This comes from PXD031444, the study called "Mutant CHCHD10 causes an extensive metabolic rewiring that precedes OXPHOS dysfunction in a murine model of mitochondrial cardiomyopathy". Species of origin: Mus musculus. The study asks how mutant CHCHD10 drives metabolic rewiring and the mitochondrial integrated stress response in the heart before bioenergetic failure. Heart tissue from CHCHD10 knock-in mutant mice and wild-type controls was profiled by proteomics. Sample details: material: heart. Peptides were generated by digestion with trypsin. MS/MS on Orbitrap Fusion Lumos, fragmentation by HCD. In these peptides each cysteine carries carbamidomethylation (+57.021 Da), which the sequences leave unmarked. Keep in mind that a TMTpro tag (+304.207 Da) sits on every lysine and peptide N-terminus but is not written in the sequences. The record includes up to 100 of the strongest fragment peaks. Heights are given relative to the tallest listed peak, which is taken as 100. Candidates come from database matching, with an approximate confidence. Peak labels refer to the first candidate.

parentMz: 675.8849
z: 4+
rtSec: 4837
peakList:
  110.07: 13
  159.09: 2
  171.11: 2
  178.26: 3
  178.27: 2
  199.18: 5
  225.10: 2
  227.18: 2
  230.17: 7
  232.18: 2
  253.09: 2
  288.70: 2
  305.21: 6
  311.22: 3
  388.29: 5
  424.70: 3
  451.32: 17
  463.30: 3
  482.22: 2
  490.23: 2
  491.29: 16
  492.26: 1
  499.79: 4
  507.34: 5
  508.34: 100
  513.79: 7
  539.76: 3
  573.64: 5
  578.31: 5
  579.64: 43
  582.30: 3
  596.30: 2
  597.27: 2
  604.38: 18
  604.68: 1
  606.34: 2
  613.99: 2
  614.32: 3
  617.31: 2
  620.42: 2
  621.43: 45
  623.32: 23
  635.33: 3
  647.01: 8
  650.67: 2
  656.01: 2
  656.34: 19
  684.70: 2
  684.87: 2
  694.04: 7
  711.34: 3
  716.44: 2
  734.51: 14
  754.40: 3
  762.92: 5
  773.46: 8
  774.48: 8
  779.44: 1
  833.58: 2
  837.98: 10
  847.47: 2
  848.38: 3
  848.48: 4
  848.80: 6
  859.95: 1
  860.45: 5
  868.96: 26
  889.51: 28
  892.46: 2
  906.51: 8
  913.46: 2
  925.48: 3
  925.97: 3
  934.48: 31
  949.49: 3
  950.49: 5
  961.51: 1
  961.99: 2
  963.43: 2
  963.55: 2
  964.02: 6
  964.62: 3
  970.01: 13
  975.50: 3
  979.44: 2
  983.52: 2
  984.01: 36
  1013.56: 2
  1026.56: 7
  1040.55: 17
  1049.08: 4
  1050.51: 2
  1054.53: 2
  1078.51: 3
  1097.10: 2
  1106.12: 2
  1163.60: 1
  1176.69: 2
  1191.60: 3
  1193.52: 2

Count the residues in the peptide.
Residue count: 18.

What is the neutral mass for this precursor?
The m/z less the proton mass (1.00728), all multiplied by 4, is 2699.510 Da.

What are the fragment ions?
110.07 -> Imm-H, 159.09 -> Imm-W, 171.11 -> int(AV), 199.18 -> int(LL-CO), 225.10 -> int(DH-CO), 227.18 -> int(LL), 253.09 -> int(DH), 305.21 -> whole tag, 311.22 -> y3++, 451.32 -> y1, 463.30 -> a1, 491.29 -> b1, 508.34 -> y2, 513.79 -> b6++, 578.31 -> b7++, 579.64 -> b12+++, 604.38 -> b2, 604.68 -> y13+++, 621.43 -> y3, 623.32 -> b13+++, 635.33 -> b8++, 656.34 -> b14+++, 684.87 -> b9++, 694.04 -> b15+++, 716.44 -> y10++, 734.51 -> y4, 754.40 -> b10-NH3++, 762.92 -> b10++, 773.46 -> y11++, 774.48 -> b4, 833.58 -> y5, 837.98 -> y12++, 859.95 -> b12-H2O++, 860.45 -> b12-NH3++, 868.96 -> b12++, 889.51 -> b5, 906.51 -> y13++, 925.48 -> b13-H2O++, 925.97 -> b13-NH3++, 934.48 -> b13++, 964.02 -> y14++, 964.62 -> y6, 975.50 -> b14-NH3++, 984.01 -> b14++, 1013.56 -> y15++, 1040.55 -> b15++, 1049.08 -> y16++, 1097.10 -> b16++, 1176.69 -> y8

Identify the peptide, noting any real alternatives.
WLAVDHENVRPDMVLLGK
Match confidence: confident

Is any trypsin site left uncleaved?
Missed sites: 0.

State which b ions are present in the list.
b1, b2, b4, b5, b6, b7, b8, b9, b10, b12, b13, b14, b15 and b16.

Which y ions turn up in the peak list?
y1, y2, y3, y4, y5, y6, y8, y10, y11, y12, y13, y14, y15 and y16.

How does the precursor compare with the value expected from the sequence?
m/z calculated: 675.8842. Resulting error: +1.0 ppm.